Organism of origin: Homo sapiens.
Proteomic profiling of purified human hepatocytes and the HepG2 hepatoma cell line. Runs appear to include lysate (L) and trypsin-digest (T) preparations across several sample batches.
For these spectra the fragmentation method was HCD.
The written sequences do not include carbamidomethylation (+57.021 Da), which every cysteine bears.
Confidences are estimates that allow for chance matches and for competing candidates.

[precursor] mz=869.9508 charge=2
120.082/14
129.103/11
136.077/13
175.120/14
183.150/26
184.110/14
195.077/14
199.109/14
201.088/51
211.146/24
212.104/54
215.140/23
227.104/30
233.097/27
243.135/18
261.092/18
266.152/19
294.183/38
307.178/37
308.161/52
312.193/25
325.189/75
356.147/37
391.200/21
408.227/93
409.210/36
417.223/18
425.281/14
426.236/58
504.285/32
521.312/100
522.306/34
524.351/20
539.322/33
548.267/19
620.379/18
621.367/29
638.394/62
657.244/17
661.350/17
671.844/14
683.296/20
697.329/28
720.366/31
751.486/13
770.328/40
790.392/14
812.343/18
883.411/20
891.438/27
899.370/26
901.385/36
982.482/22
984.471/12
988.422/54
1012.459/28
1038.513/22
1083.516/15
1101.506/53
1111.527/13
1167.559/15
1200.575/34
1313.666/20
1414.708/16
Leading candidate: NPLTLVISGSGHCALEA
Probability correct: 90%
Chemical formula: C74H123N21O25S | Calculated mass: 1737.8720 Da | Intensity explained: 61% | Bond coverage: 7 of 16 | Source protein: Alanine--glyoxylate aminotransferase (AGXT, P21549) | Taxon: Homo sapiens | Neutral mass: 1737.887 Da
Marked peaks: 183.150 (int(PL-CO)) | 184.110 (a2) | 195.077 (b2-NH3) | 201.088 (y2-H2O) | 211.146 (int(PL)) | 212.104 (b2) | 215.140 (int(LT)) | 243.135 (int(LE)) | 294.183 (int(PLT-H2O)) | 307.178 (b3-H2O) | 308.161 (b3-NH3) | 312.193 (int(PLT)) | 325.189 (b3) | 408.227 (b4-H2O) | 409.210 (b4-NH3) | 425.281 (int(PLTL)) | 426.236 (b4) | 521.312 (b5-H2O) | 524.351 (int(PLTLV)) | 539.322 (b5) | 620.379 (b6-H2O) | 621.367 (b6-NH3) | 638.394 (b6) | 901.385 (y9) | 988.422 (y10) | 1101.506 (y11) | 1200.575 (y12) | 1313.666 (y13) | 1414.708 (y14)